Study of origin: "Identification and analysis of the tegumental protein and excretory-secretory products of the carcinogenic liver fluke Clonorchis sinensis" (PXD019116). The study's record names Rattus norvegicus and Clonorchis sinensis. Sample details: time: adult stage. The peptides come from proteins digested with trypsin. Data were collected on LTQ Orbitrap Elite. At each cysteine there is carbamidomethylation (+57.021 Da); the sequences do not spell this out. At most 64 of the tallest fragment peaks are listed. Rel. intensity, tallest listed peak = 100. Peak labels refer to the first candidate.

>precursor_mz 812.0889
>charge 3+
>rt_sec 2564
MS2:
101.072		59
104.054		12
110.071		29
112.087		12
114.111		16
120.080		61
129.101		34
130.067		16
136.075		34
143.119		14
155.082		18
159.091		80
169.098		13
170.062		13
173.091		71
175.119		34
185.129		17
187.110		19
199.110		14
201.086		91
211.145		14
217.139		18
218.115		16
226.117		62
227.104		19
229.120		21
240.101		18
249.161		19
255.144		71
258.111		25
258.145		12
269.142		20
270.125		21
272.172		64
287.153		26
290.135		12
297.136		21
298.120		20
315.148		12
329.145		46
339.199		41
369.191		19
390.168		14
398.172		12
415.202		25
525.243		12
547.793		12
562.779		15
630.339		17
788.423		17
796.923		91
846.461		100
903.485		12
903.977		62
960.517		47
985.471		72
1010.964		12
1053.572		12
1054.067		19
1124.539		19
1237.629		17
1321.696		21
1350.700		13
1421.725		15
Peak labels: 101.07: Imm-Q, 104.05: Imm-M, 112.09: Imm-R-17, 159.09: Imm-W, 173.09: a2, 175.12: y1, 201.09: b2, 226.12: int PQ, 227.10: int PE, 255.14: y2-17, 272.17: y2, 329.15: b3, 339.20: int PQL, 369.19: y3-17, 562.78: y9-17(2+), 630.34: y5, 788.42: y13-17(2+), 796.92: y13(2+), 846.46: y14(2+), 903.98: y15(2+), 960.52: y16(2+), 985.47: y8, 1053.57: y17(2+), 1054.07: y17(2+) isotope, 1124.54: y9-17, 1237.63: y10-17, 1350.70: y11-17
Peptide candidates:
- AEQWLDVPQLIRPEEMINPR (confidence 99%)
Modified residues: none
Monoisotopic mass: 2433.2475 Da
Explained intensity: 63%
Protein match: Filamin (CLF_101494, G7Y5W0)
Taxon: Clonorchis sinensis
Termini: one end was not made by the enzyme